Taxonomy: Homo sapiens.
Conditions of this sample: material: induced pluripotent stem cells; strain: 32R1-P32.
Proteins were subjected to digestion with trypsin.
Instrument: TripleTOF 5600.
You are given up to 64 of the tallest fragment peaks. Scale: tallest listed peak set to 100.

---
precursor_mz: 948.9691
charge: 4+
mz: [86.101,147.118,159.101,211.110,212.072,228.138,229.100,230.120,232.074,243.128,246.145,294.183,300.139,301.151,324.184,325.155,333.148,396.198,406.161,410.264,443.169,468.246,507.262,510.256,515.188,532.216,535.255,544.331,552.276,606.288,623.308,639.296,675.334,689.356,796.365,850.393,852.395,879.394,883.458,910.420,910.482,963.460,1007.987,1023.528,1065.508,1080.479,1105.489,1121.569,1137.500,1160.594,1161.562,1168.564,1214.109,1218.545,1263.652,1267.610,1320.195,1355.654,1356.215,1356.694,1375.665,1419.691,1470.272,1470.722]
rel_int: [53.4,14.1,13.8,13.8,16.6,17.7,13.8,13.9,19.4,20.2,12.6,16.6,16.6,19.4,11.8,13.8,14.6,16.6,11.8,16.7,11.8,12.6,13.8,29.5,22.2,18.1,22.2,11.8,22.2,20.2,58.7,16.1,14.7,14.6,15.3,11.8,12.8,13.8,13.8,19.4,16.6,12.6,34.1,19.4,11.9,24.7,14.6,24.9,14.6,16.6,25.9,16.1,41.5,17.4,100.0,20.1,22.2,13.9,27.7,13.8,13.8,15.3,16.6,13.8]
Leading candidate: [-17.0265]-QVINNAC[+57.0215]ATQAIVSVLLNC[+57.0215]THQDVHLGETLSEFK
P(correct): 90%
Molecular formula: C163H262N46O54S2
Calculated monoisotopic mass: 3791.8611 Da
Precursor error: -3.6 ppm
Intensity explained: 44%
Protein: Ubiquitin carboxyl-terminal hydrolase isozyme L5 (UCHL5, Q9Y5K5)
Location: 82-115
Species: Homo sapiens
Order not fixed by the main ion series: Q1-V2, I3-N5, C7-A8, T9-A11, S14-L17, N18-V24, L26-G27, E28-L30, S31-E32, F33-K34
Peak assignments:
* 211.110 = b2
* 232.074 = int. AC[+57.0215]
* 294.183 = y2
* 301.151 = int. ATQ
* 510.256 = y4
* 535.255 = b5-NH3
* 552.276 = b5
* 606.288 = b6-NH3
* 623.308 = b6
* 1007.987 = y17²⁺
* 1023.528 = y9
* 1137.500 = b11-NH3
* 1160.594 = y10
* 1161.562 = y20-H2O²⁺
* 1214.109 = y21²⁺
* 1263.652 = y22²⁺
* 1267.610 = b12
* 1320.195 = y23²⁺
* 1356.694 = y12-H2O
* 1470.272 = y26²⁺
* 1470.722 = b27²⁺